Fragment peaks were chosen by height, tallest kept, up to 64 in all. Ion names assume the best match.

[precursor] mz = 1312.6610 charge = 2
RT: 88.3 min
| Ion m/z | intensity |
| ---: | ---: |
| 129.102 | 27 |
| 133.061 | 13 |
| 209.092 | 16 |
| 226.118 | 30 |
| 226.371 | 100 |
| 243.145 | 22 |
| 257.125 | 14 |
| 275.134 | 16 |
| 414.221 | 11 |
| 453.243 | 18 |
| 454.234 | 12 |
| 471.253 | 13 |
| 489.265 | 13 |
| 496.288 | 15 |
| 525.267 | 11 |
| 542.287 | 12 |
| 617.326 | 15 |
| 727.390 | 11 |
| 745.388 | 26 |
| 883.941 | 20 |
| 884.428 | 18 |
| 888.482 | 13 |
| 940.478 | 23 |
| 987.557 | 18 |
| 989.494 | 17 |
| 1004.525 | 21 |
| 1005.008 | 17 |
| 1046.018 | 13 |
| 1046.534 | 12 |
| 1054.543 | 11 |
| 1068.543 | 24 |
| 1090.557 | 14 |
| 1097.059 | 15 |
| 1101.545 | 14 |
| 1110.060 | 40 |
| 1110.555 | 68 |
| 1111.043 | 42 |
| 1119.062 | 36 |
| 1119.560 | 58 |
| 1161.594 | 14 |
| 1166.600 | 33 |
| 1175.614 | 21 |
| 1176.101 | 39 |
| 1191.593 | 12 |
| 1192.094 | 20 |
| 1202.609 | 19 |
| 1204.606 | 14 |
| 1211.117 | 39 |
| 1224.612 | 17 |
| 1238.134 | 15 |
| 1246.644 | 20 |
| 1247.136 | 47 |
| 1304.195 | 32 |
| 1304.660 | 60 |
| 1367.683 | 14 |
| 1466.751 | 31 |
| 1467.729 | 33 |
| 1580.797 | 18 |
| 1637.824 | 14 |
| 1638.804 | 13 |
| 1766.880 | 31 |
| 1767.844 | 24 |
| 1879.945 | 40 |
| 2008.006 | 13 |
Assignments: {"y1 +N": 133.061, "y3 +AA": 275.134, "y5 +TI": 489.265, "y6 +Q": 617.326, "y7 +Q": 745.388, "y21^2+": 1191.593, "b2 +NK": 243.145, "b5 +PGV": 496.288, "b8 +YTK": 888.482, "b9 +V": 987.557, "b10 +C": 1090.557, "b11 +N": 1204.606, "b12 +Y": 1367.683, "b13 +V": 1466.751, "b14 +N": 1580.797, "b15 +W": 1766.880, "b15^2+": 883.941, "b16 +I": 1879.945, "b16^2+": 940.478, "b17 +Q": 2008.006, "b17^2+": 1004.525, "b18^2+ +Q": 1068.543, "b19^2+ +T": 1119.062, "b20^2+ +I": 1175.614, "b21^2+ +A": 1211.117, "b22^2+ +A": 1246.644, "y3-H2O": 257.125, "y5-H2O": 471.253, "y22-NH3^2+": 1247.136, "b2-NH3": 226.118, "b19-H2O^2+": 1110.060, "b19-NH3^2+": 1110.555, "b20-H2O^2+": 1166.600, "b21-NH3^2+": 1202.609, "b22-NH3^2+": 1238.134, "b19^2+ 13C": 1119.560, "y21^2+ 13C": 1192.094}
Sequence: NKPGVYTKVCNYVNWIQQTIAAN (99%)
Elemental formula: C118H182N32O34S
Theoretical neutral mass: 2623.3217 Da
Error: -5.4 ppm
Explained intensity: 59%
Species: Sus scrofa
Residues whose order the peaks leave open: N1-K2, P3-V5, Y6-K8

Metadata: Species sampled: Homo sapiens. Sample details: strain: HUVEC; material: endothelial cell lysate; extract: EZH2 immunoprecipitate. The sample was digested using trypsin. The measurements used Orbitrap Exploris 240 as the mass spectrometer and HCD for fragmentation.